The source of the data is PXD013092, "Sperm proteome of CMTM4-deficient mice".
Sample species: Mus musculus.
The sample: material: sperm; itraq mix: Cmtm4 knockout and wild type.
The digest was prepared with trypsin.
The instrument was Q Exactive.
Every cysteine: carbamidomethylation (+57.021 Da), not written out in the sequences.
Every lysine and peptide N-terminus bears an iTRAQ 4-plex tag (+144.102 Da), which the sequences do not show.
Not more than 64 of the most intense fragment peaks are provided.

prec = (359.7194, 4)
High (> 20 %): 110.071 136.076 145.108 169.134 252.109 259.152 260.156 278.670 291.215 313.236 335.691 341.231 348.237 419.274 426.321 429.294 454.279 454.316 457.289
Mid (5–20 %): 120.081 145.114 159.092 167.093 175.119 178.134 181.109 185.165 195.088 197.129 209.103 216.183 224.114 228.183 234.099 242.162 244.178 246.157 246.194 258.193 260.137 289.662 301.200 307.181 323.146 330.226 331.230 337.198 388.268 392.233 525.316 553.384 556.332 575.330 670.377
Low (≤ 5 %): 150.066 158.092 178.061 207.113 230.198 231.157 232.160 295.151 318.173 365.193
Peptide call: VNVPVIGGHAGK
Certainty: very high, 99%
Mods: only the fixed ones
Theoretical neutral mass: 1434.8551 Da
Precursor error: -4.6 ppm
Share of listed intensity explained: 59%
Protein: Malate dehydrogenase, mitochondrial (Mdh2, P08249)
Position in protein: 192-203
Observed mass: 1434.848 Da
Interpreted peaks:
* 291.215 = y1+
* 348.237 = y2+
* 419.274 = y3+
* 556.332 = y4+
* 278.670 = y4++
* 307.181 = y5++
* 670.377 = y6+
* 335.691 = y6++
* 392.233 = y7++
* 244.178 = b1+
* 457.289 = b3+
* 216.183 = a1+
* 330.226 = a2+
* 429.294 = a3+
* 167.093 = int GH-CO
* 169.134 = int VP-CO
* 181.109 = int HA-CO
* 195.088 = int GH
* 197.129 = int VP
* 209.103 = int HA
* 252.109 = int GGH
* 323.146 = int GGHA
* 365.193 = int IGGH
* 110.071 = H immonium
* 145.108 = intact tag